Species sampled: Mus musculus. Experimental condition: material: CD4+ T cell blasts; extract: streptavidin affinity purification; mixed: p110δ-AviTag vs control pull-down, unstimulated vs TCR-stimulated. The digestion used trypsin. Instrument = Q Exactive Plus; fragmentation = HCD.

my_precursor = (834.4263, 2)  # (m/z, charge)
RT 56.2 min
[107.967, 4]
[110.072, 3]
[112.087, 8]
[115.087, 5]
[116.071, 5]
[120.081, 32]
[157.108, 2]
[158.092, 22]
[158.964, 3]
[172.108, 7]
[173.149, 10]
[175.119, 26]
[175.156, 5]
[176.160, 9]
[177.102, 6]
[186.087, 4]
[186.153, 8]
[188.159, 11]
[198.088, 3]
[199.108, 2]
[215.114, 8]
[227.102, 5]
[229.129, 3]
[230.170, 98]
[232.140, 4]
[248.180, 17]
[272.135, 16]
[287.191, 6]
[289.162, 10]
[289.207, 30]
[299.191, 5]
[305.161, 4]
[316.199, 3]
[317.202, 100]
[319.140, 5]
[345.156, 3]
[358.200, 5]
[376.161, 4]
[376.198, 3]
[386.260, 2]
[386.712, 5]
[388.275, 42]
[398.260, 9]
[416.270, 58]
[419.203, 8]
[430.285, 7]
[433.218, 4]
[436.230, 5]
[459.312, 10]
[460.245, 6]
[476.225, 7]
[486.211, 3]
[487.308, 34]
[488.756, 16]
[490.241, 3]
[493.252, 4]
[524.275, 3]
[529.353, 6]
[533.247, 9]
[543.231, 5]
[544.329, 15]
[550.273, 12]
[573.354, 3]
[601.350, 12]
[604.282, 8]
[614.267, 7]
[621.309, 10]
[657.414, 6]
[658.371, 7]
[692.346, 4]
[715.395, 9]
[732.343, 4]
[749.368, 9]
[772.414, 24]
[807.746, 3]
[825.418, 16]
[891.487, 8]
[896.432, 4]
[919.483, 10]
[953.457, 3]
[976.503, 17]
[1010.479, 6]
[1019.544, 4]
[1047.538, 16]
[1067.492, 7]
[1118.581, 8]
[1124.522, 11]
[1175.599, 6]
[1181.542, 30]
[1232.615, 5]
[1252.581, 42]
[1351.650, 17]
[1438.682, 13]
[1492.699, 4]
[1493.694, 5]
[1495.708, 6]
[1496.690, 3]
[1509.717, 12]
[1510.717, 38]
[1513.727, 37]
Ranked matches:
#1 [TMT6plex]-SVAGGGGGFGAAGGFGGR: firm, 99%
Modified residues: a TMT 6/10/11-plex tag on the N-terminus; Error: +0.1 ppm; Intensity explained: 72%; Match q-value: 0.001; Source protein: Keratin, type II cytoskeletal 2 epidermal (KRT2, P35908); Organism: Homo sapiens; Precursor neutral mass: 1666.838 Da; Termini: one end was not made by the enzyme; Stretches of unproven order: none
Fragment matches:
317.202 b1
230.170 cleaved tag
416.270 b2
388.275 a2
1252.581 y16
487.308 b3
120.081 immonium F
289.207 a1
1181.542 y15
175.119 y1
772.414 b8
158.092 y1-17
1351.650 y17
976.503 b10
825.418 p-18^2
272.135 y3-17
1047.538 b11
544.329 b4
601.350 b5
550.273 y6
1124.522 y14
459.312 a3
919.483 b9
289.162 y3
621.309 y7
398.260 b2-18
715.395 b7
749.368 y9
533.247 y6-17
1118.581 b12
112.087 immonium R-17
215.114 y2-17
604.282 y7-17
419.203 y4-17
891.487 a9
1067.492 y13
476.225 y5-17
658.371 b6
1010.479 y12
1175.599 b13
319.140 internal GGGF
436.230 y4
1232.615 b14
493.252 y5
1019.544 a11
232.140 y2
732.343 y9-17
692.346 y8
896.432 y10
186.087 internal AGG
573.354 a5
953.457 y11
157.108 y1-18